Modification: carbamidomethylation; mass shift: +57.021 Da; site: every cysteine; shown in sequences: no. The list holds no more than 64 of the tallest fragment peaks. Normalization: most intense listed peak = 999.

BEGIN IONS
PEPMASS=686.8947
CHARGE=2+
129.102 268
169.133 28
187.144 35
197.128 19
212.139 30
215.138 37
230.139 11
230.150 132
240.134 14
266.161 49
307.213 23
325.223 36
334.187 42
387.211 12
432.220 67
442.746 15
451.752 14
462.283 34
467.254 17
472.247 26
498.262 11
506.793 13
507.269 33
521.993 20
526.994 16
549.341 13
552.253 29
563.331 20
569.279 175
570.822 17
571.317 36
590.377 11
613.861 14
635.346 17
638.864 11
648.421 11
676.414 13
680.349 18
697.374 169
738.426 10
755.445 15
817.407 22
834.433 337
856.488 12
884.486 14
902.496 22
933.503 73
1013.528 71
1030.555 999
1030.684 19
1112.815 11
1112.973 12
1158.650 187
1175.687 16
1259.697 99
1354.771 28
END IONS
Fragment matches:
- a2, 187.144
- b2-H2O, 197.128
- TK-H2O internal, 212.139
- b2, 215.138
- TK internal, 230.150
- HK internal, 266.161
- b3-H2O, 325.223
- PVH internal, 334.187
- y3, 432.220
- b8-H2O^2+, 462.283
- y7^2+, 467.254
- y8-NH3^2+, 507.269
- b9^2+, 549.341
- y4-NH3, 552.253
- y4, 569.279
- y9-H2O^2+, 570.822
- y9-NH3^2+, 571.317
- b10^2+, 613.861
- a6, 648.421
- b6, 676.414
- y5-NH3, 680.349
- y5, 697.374
- PVHKHR internal, 755.445
- y6-NH3, 817.407
- y6, 834.433
- y7, 933.503
- y8-NH3, 1013.528
- y8, 1030.555
- y9, 1158.650
- y10, 1259.697
Likeliest peptide: ITKPVHKHREQ
Estimated probability: 0.99
Lower-ranked matches: nothing close
Molecular formula: C60H101N21O16
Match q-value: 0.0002
Protein's organism: Caenorhabditis elegans
Precursor neutral mass: 1371.775 Da

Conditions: The sample material stems from Caenorhabditis elegans. The sample: strain: syp-4::ha(ie29); gfp::cosa-1(meIs8); genotype: HA-tagged SYP-4, GFP-tagged COSA-1; material: meiotic nuclei from germline; time: young adult (48 hours after L1); medium: peptone-enriched nematode growth medium with E. coli OP50; treatment: bait: anti-HA antibody (SYP-4::HA); extract: anti-HA immunoprecipitation, in-gel digestion. Digestion protease: chymotrypsin.